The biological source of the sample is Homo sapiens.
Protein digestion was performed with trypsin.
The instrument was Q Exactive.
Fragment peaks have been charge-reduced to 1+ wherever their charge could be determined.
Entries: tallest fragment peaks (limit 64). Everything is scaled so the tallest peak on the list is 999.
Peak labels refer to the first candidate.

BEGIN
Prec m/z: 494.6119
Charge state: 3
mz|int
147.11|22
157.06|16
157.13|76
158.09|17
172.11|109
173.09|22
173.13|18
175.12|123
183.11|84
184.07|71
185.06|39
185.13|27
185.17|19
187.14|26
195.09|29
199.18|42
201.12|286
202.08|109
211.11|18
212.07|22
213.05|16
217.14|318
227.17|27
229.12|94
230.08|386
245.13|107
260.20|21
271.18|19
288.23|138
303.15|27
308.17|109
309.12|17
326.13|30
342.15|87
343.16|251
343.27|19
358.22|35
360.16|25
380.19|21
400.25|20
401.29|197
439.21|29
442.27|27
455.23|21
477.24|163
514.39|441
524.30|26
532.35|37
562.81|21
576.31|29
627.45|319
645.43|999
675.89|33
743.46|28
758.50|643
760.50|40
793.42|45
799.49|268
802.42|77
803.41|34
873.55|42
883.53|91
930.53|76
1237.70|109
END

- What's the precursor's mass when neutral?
  Computed: 1480.814 Da. Method: (m/z − 1.00728) × 3.

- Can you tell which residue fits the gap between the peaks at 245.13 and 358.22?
  The spacing of 113.09 matches leucine or isoleucine (L/I), whose residue mass is 113.08.

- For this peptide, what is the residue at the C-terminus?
  Residue: lysine (K).

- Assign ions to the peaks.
  y1 147.11
y3++ 187.14
a2 217.14
b2 245.13
y2 260.20
b3 358.22
y7++ 400.25
y10++ 562.81
y12++ 675.89
y7 799.49
y8 930.53
y11 1237.70

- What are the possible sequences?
  MLLGHMPTVELLK (high)

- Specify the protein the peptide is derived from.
  PCI domain-containing protein 2 (PCID2, Q5JVF3), residues 260 to 272.

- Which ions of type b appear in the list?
  b2 and b3.

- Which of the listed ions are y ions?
  y1, y2, y3, y7, y8, y10, y11 and y12.

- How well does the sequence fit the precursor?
  The deviation from the calculated m/z of 494.6121 is -0.5 ppm.